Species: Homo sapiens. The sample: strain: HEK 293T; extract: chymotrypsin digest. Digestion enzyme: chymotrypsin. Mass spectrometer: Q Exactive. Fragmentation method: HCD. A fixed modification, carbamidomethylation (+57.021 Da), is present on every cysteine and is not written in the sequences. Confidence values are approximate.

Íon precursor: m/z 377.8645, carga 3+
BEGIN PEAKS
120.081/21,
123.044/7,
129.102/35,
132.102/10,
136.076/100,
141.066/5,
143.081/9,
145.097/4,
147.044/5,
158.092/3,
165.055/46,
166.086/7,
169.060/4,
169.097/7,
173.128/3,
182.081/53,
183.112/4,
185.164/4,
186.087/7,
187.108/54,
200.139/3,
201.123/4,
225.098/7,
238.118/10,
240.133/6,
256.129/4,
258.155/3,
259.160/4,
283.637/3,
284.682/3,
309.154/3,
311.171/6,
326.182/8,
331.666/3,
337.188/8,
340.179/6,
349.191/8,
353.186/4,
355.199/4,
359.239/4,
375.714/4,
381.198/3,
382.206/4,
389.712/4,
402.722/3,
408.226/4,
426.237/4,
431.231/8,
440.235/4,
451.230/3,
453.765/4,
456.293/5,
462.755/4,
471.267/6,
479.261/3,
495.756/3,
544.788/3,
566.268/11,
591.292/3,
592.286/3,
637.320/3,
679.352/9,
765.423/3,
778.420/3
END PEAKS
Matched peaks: [(182.081, "y1"), (186.087, "b2"), (566.268, "b5"), (283.637, "b5^2"), (679.352, "b6"), (340.179, "b6^2"), (778.420, "b7"), (389.712, "b7^2"), (440.235, "b8^2"), (169.060, "b2-NH3"), (331.666, "b6-NH3^2"), (381.198, "b7-NH3^2"), (431.231, "b8-H2O^2"), (158.092, "a2"), (136.076, "immonium Y")]
Match: ANKDHLVTAY, 0.99
Modified residues: none | Elemental formula: C50H78N14O16 | Theoretical neutral mass: 1130.5720 Da | Explained intensity: 38% | Protein: Peptidyl-prolyl cis-trans isomerase FKBP3 (FKBP3, Q00688) | Protein's organism: Homo sapiens | Order taken from the database: A1-N2, K3-H5